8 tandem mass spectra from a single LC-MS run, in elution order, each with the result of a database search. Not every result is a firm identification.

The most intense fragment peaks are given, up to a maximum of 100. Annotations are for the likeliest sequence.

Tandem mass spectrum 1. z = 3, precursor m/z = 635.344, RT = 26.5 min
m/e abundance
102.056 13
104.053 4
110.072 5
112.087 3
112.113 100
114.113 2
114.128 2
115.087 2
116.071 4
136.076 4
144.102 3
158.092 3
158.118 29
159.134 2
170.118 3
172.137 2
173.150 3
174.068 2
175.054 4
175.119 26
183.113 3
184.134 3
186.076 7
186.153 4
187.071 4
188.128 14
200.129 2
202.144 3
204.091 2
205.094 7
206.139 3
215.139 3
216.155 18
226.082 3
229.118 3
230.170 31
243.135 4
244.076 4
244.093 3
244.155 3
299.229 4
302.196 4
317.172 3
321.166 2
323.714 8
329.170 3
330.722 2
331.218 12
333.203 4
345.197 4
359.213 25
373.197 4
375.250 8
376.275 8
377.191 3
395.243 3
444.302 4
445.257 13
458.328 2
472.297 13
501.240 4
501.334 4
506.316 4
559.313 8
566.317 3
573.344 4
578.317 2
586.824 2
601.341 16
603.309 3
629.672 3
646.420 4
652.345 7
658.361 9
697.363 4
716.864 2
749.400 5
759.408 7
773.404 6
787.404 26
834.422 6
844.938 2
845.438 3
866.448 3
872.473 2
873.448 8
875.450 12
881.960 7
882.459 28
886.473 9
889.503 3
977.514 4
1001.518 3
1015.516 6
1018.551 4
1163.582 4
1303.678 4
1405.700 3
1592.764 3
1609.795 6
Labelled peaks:
175.119  y1
330.722  y3^2
889.503  y5
445.257  y5^2
1018.551  y6
559.313  y7^2
1303.678  y9
652.345  y9^2
716.864  y10^2
773.404  y11^2
359.213  b1
472.297  b2
601.341  b3
658.361  b4
787.404  b5
886.473  b6
1015.516  b7
158.092  y1-NH3
872.473  y5-NH3
1001.518  y6-NH3
331.218  a1
444.302  a2
573.344  a3
759.408  a5
629.672  precursor-NH3^3
102.056  immonium E
112.087  immonium R-NH3
230.170  whole tag
Peptide candidates: {"(+229.16)-ELEGEVENDQK(+229.16)R": "moderate"}

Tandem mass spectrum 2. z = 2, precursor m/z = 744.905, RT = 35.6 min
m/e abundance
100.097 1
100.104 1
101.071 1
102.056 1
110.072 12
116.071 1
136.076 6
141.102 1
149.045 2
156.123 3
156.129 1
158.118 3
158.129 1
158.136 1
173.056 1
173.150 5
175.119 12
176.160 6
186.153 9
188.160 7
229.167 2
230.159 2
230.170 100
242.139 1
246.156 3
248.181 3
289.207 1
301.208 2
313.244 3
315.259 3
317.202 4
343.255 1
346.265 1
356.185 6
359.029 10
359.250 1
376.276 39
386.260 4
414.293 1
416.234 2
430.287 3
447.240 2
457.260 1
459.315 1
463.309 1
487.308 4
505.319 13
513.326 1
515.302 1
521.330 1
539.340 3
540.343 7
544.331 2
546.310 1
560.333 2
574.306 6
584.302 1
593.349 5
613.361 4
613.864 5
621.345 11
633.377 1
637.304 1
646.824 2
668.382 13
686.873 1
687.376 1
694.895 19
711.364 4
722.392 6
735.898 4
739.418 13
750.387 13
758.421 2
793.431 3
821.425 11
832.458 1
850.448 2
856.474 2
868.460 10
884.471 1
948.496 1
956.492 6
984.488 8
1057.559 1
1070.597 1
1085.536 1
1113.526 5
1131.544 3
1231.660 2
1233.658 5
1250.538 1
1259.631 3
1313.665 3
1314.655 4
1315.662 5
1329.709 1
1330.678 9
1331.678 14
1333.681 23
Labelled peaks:
376.276  y1
505.319  y2
668.382  y3
739.418  y4
868.460  y5
621.345  b2
750.387  b3
821.425  b4
984.488  b5
1113.526  b6
359.250  y1-NH3
487.308  y2-H2O
850.448  y5-H2O
593.349  a2
722.392  a3
793.431  a4
956.492  a5
1085.536  a6
735.898  precursor-H2O^2
102.056  immonium E
136.076  immonium Y
230.170  whole tag
Peptide candidates: {"(+229.16)-YK(+100.02)EAYEK(+229.16)": "strong"}
Mods: a TMT 6/10/11-plex tag on the N-terminus, succinylation on K2 and a TMT 6/10/11-plex tag on K7; Matched intensity: 50%

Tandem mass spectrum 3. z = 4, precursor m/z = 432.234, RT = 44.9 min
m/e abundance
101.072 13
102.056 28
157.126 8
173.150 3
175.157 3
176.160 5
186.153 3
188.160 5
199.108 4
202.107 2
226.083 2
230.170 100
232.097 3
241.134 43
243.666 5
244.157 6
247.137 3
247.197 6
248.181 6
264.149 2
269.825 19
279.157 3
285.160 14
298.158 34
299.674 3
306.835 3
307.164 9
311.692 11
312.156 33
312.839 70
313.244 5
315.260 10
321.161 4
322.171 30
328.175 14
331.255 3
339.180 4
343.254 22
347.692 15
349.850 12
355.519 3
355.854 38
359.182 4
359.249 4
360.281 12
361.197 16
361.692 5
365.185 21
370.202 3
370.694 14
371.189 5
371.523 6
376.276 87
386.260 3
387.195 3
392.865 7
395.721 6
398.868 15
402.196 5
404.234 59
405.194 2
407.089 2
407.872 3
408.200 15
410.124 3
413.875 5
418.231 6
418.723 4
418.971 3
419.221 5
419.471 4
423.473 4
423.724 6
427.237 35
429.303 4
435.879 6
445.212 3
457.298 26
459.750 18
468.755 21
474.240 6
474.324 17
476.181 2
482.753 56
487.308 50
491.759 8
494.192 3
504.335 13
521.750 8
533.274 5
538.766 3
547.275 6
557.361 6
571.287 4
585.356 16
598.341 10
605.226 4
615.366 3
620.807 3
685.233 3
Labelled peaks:
376.276  y1
504.335  y2
521.750  y6^2
571.287  y7^2
343.254  b1
457.298  b2
585.356  b3
359.249  y1-NH3
487.308  y2-NH3
244.157  y2-NH3^2
615.366  y3-H2O
315.260  a1
429.303  a2
557.361  a3
410.124  LE(+37.95)E internal
101.072  immonium Q
102.056  immonium E
230.170  whole tag
Peptide candidates: {"(+229.16)-LNQVLEEEQK(+229.16) and a calcium ion in place of two protons (+37.947 Da), position not fixed by the fragments": "strong"}

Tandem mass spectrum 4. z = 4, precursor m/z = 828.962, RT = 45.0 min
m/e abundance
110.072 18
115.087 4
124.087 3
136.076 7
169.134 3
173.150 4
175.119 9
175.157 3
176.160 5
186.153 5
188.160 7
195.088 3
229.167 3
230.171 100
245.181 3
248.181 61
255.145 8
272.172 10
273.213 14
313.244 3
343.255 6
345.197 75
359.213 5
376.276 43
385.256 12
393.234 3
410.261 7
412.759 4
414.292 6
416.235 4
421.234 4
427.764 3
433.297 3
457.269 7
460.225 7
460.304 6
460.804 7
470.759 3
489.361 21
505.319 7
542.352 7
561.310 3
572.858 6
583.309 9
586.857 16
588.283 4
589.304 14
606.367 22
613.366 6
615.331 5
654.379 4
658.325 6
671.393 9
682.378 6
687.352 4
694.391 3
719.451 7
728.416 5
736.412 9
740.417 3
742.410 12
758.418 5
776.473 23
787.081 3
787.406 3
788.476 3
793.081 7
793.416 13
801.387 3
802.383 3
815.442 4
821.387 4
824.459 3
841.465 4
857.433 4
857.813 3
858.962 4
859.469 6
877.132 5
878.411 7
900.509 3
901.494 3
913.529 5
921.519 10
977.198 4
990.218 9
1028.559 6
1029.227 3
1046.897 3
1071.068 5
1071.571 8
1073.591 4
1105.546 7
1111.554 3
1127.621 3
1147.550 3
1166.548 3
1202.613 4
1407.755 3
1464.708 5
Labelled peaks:
175.119  y1
272.172  y2
385.256  y3
613.366  y5
742.410  y6
857.433  y7
921.519  y15^2
1071.068  y18^2
990.218  y25^3
345.197  b1
416.235  b2
615.331  b5
728.416  b6
815.442  b7
586.857  b8^2
736.412  b11^2
858.962  b14^2
857.813  b20^3
255.145  y2-NH3
824.459  precursor-H2O^4
542.352  SK(+229.16)P internal
230.171  whole tag
859.469  b14^2+i
1071.571  y18^2+i
Peptide candidates: {"(+229.16)-N(+0.98)AAGAISK(+229.16)PSDSTGPITAK(+229.16)DEVELPR": "very strong"}
Mods: a TMT 6/10/11-plex tag on the N-terminus, deamidation on N1, a TMT 6/10/11-plex tag on K8 and a TMT 6/10/11-plex tag on K19; Matched intensity: 39%

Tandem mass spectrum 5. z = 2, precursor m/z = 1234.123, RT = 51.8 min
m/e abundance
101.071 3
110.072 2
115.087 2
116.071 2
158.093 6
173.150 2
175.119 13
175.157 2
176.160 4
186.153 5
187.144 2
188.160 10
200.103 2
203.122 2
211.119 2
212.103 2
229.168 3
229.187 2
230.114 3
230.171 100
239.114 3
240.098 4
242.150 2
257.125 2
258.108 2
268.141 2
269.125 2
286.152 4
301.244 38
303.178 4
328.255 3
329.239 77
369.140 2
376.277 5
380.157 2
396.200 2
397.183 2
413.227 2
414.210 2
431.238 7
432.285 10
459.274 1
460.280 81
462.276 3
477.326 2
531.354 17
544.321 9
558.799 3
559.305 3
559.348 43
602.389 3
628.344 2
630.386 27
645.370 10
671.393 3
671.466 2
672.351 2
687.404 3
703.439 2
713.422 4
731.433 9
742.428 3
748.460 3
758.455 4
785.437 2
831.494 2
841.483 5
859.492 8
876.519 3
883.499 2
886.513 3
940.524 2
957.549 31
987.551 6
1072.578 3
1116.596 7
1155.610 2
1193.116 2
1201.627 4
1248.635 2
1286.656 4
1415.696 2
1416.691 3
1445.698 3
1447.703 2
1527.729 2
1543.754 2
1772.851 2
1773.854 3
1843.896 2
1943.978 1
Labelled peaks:
175.119  y1
303.178  y2
431.238  y3
544.321  y4
645.370  y5
758.455  y6
886.513  y7
957.549  y8
1072.578  y9
329.239  b1
460.280  b2
559.348  b3
630.386  b4
731.433  b5
859.492  b6
987.551  b7
1116.596  b8
158.093  y1-NH3
286.152  y2-NH3
413.227  y3-H2O
414.210  y3-NH3
628.344  y5-NH3
940.524  y8-NH3
1286.656  y11-CH4SO
1415.696  y12-CH4SO
1543.754  y13-CH4SO
1772.851  y15-CH4SO
1843.896  y16-CH4SO
713.422  b5-H2O
841.483  b6-H2O
1445.698  b11-CH4SO
301.244  a1
432.285  a2
531.354  a3
602.389  a4
703.439  a5
831.494  a6
1201.627  precursor-CH4SO^2
200.103  AQ internal
212.103  TQ-H2O internal
230.114  TQ internal
240.098  QE-H2O internal
242.150  QL internal
257.125  QQ internal
258.108  QE internal
101.071  immonium Q
230.171  whole tag
1416.691  y12-CH4SO+i
1773.854  y15-CH4SO+i
Peptide candidates: {"(+229.16)-VMVATQQEM(+15.99)MDAQLTLQQR picked at isotope +1": "weak", "(+229.16)-VMVATQQEMM(+15.99)DAQLTLQQR picked at isotope +1": "weak"}
The doubt is over which residue is modified.

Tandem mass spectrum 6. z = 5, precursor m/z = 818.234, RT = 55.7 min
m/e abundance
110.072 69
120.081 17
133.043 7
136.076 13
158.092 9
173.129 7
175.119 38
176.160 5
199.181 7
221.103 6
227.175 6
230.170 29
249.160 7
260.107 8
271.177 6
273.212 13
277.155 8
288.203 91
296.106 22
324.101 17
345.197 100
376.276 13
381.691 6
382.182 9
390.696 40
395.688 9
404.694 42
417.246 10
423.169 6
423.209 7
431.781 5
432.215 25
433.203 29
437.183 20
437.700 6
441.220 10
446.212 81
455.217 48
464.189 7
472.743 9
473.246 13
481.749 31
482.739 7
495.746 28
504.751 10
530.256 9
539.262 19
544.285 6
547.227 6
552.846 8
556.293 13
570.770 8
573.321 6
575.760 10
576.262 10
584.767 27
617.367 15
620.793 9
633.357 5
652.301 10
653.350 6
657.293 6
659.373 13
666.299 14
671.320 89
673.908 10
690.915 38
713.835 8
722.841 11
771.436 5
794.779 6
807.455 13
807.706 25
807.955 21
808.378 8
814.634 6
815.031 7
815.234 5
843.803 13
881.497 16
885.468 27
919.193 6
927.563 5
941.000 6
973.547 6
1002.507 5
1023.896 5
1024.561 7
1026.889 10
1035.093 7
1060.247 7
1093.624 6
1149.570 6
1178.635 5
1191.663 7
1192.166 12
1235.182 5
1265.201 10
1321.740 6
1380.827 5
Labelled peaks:
175.119  y1
288.203  y2
417.246  y3
659.373  y5
885.468  y7
1380.827  y11
690.915  y11^2
1035.093  y15^2
1191.663  y18^2
794.779  y18^3
1265.201  y19^2
843.803  y19^3
1321.740  y20^2
881.497  y20^3
919.193  y21^3
973.547  y22^3
1026.889  y23^3
345.197  b1
556.293  b3
671.320  b4
808.378  b5
404.694  b5^2
455.217  b6^2
504.751  b7^2
584.767  b8^2
666.299  b9^2
722.841  b10^2
158.092  y1-NH3
271.177  y2-NH3
539.262  b3-NH3
395.688  b5-H2O^2
446.212  b6-H2O^2
495.746  b7-H2O^2
575.760  b8-H2O^2
657.293  b9-H2O^2
713.835  b10-H2O^2
814.634  precursor-NH3^5
199.181  LL-CO internal
227.175  LL internal
249.160  YL-CO internal
260.107  VC(+57.02) internal
277.155  YL internal
296.106  C(+57.02)Y-CO internal
324.101  C(+57.02)Y internal
423.169  VC(+57.02)Y internal
437.183  C(+57.02)YL internal
464.189  PNDH internal
110.072  immonium H
120.081  immonium F
133.043  immonium C(cam)
136.076  immonium Y
230.170  whole tag
576.262  b8-H2O^2+i
1192.166  y18^2+i
Peptide candidates: {"(+229.16)-DPNDHTVC(+57.02)YLLFANQSEK(+229.16)DILLRPELEELR picked at isotope +1": "very strong"}
Mods: a TMT 6/10/11-plex tag on the N-terminus, carbamidomethylation on C8 and a TMT 6/10/11-plex tag on K18; Matched intensity: 70%

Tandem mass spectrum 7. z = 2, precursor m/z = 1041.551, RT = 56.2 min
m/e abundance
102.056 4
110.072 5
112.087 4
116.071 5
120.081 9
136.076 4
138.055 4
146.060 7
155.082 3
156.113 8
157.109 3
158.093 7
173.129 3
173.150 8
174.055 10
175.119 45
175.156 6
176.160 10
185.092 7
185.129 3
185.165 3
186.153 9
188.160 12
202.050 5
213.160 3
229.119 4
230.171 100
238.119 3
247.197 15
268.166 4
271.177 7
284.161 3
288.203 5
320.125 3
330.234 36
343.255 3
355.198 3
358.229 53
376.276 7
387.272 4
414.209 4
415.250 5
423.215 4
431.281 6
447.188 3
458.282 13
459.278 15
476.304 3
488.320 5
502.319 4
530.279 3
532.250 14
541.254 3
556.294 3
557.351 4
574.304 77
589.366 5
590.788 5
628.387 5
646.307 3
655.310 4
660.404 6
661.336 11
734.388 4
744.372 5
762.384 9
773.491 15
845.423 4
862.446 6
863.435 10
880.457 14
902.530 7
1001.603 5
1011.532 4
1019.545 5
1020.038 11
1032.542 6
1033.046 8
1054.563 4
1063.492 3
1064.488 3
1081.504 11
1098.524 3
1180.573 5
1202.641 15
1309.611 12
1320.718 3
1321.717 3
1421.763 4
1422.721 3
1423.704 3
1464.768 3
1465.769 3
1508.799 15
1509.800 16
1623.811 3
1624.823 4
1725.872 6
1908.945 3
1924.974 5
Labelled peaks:
175.119  y1
288.203  y2
387.272  y3
488.320  y4
589.366  y5
660.404  y6
773.491  y7
902.530  y8
1001.603  y9
1320.718  y11
1421.763  y12
1508.799  y13
1623.811  y14
358.229  b1
459.278  b2
574.304  b3
661.336  b4
762.384  b5
863.435  b6
1081.504  b7
1180.573  b8
1309.611  b9
157.109  y1-H2O
158.093  y1-NH3
271.177  y2-NH3
1202.641  y10-NH3
556.294  b3-H2O
744.372  b5-H2O
845.423  b6-H2O
1063.492  b7-H2O
330.234  a1
431.281  a2
734.388  a5
1032.542  precursor-H2O^2
1033.046  precursor-NH3^2
185.129  LA internal
185.165  VI-CO internal
213.160  VI internal
229.119  VE internal
320.125  TW(+31.99) internal
447.188  W(+31.99)VE internal
102.056  immonium E
112.087  immonium R-NH3
230.171  whole tag
1064.488  b7-H2O+i
1321.717  y11+i
1509.800  y13+i
1624.823  y14+i
Peptide candidates: {"(+229.16)-QTDSTTW(+31.99)VELATTVIR": "strong"}
Mods: a TMT 6/10/11-plex tag on the N-terminus and dioxidation on W7; Matched intensity: 66%

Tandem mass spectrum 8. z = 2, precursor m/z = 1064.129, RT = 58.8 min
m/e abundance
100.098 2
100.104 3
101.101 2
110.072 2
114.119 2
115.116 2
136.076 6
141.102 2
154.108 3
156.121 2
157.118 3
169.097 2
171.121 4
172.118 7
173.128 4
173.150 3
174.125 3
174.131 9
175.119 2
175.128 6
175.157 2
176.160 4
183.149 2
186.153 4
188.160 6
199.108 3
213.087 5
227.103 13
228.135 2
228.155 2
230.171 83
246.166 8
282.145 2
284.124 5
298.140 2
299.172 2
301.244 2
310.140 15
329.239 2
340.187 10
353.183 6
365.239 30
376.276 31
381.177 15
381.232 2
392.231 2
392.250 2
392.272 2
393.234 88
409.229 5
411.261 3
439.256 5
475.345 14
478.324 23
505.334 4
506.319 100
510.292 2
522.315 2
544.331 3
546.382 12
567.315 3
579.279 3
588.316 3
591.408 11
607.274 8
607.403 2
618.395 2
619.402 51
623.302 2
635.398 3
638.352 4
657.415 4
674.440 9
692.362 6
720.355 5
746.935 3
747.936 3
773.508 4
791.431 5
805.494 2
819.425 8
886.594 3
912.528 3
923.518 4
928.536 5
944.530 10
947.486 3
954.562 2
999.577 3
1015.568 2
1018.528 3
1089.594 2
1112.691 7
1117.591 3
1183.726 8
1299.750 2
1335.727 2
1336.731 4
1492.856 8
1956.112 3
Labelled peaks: no assignments
Peptide candidates: not identified

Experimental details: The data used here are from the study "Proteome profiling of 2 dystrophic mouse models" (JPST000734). Source species: Mus musculus. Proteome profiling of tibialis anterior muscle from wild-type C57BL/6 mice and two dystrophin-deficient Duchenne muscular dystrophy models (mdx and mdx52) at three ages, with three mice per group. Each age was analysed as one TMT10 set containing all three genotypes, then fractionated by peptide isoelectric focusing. Sample details: strain: C57BL/6 background; material: tibialis anterior muscle; health: mixed: healthy and Duchenne muscular dystrophy models; time: 16 weeks of age; multiplexed genotypes: wild type, mdx, mdx52 (3 mice each); fraction: IEF fraction 39. The digest was prepared with trypsin. Mass spectrometer: Q Exactive. Fragmentation method: HCD.